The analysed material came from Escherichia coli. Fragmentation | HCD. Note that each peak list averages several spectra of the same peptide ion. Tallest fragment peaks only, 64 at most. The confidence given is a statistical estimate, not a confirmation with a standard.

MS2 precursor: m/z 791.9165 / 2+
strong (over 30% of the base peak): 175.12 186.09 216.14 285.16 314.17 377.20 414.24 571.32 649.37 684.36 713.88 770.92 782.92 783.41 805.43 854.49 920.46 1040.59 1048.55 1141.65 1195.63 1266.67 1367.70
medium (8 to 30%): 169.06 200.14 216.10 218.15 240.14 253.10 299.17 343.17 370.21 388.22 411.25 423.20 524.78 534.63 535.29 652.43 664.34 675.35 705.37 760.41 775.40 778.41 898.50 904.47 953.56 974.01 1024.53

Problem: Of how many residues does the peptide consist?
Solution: Number of residues: 14.

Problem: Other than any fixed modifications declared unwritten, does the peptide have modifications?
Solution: The answer is no.

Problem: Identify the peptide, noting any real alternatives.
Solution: SKTAFKDTVIDMAR
Chance of being right: 0.99

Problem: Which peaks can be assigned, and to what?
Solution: y1 (175.12), b2 (216.14), b3-H2O (299.17), b4-H2O (370.21), y3 (377.20), b4 (388.22), y9²⁺ (524.78), b5 (535.29), y12-H2O²⁺ (675.35), y12²⁺ (684.36), b7-H2O (760.41), b7 (778.41), p-H2O²⁺ (782.92), p-NH3²⁺ (783.41), y7 (805.43), y8 (920.46), y9 (1048.55), y10 (1195.63), y11 (1266.67), y12 (1367.70)

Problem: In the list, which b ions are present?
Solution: b2, b4, b5 and b7.

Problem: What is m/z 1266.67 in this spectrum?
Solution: The ion observed at m/z 1266.67 is y11. It represents the last 11 residues (AFKDTVIDMAR), charge 1+.